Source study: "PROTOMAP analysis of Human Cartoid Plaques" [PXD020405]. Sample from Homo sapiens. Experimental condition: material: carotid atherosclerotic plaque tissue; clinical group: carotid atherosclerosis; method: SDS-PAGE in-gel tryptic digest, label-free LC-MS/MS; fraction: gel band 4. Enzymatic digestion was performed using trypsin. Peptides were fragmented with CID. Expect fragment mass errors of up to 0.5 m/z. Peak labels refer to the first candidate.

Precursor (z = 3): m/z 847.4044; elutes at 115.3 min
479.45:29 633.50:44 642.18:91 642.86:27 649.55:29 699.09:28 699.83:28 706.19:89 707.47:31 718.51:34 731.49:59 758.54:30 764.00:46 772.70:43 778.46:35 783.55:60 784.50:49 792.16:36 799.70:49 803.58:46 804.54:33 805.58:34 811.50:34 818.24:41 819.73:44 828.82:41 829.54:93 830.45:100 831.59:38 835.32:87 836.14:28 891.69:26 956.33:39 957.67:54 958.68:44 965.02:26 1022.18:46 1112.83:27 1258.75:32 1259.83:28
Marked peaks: {"731.49": "y_6", "479.45": "y_8^2", "642.18": "y_12^2", "699.09": "y_13^2", "1258.75": "b_11", "764.00": "b_14^2", "891.69": "y_16-H2O^2", "957.67": "y_17^2 or y_8", "1259.83": "b_11 13C"}
Putative peptide: KIDAAQNW[+31.9898]LADPNGGPEGEEQIR
Match confidence: 35%
Not ruled out: n/a
Measured neutral mass: 2539.191 Da